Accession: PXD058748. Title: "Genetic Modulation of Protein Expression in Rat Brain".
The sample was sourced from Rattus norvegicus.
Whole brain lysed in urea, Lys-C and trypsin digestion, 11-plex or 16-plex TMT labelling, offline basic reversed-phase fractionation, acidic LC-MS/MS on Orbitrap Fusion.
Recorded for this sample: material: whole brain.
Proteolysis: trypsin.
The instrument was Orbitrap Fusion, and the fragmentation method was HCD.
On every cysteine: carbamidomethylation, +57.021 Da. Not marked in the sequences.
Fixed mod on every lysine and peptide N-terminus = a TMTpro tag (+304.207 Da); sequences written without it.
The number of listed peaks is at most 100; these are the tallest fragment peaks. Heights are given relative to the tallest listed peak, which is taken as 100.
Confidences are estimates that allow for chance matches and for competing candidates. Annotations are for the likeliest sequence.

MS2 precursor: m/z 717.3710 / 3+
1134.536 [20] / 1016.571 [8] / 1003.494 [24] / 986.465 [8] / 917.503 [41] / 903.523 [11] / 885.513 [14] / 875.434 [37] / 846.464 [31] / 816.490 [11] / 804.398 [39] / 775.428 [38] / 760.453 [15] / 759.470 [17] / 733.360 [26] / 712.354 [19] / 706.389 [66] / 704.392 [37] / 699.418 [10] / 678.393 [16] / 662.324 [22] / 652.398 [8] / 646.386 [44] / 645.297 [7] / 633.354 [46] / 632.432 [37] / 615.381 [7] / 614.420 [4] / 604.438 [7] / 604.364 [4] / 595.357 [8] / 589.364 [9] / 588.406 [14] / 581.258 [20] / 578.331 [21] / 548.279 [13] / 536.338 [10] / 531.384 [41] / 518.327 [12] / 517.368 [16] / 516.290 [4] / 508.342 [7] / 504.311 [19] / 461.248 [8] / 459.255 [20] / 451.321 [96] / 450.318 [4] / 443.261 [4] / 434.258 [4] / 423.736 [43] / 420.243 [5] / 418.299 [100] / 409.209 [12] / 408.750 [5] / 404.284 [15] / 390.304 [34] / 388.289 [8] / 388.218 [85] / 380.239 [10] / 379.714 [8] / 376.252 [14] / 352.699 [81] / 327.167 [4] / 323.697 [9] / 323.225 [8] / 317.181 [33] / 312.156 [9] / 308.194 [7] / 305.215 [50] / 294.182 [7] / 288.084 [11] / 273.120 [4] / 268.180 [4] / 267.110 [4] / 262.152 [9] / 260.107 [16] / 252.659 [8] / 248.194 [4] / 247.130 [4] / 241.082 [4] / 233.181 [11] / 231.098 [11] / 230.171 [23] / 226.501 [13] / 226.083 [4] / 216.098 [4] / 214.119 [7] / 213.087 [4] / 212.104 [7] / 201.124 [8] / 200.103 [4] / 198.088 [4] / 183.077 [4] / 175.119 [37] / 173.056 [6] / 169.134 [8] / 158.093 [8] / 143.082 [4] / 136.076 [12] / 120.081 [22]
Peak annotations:
158.09: y1-NH3
175.12: y1
214.12: int AAA
262.15: y2
273.12: int ANS
305.22: whole tag
376.25: b1
461.25: y4
504.31: b2
548.28: y5
633.35: b3
645.30: y6-NH3
662.32: y6
704.39: b4
733.36: y7
775.43: b5
804.40: y8
846.46: b6
875.43: y9
917.50: b7
986.47: y10-NH3
1003.49: y10
1016.57: b8
1134.54: y11
Leading candidate: AQEAAAAVMQAAANSAQSR (confidence 0.99)
Mods: only the fixed ones | Formula: C81[13C]7H149N27[15N]2O31S | Explained intensity: 30% | Precursor neutral mass: 2149.091 Da | Residues whose order the peaks leave open: A16-Q17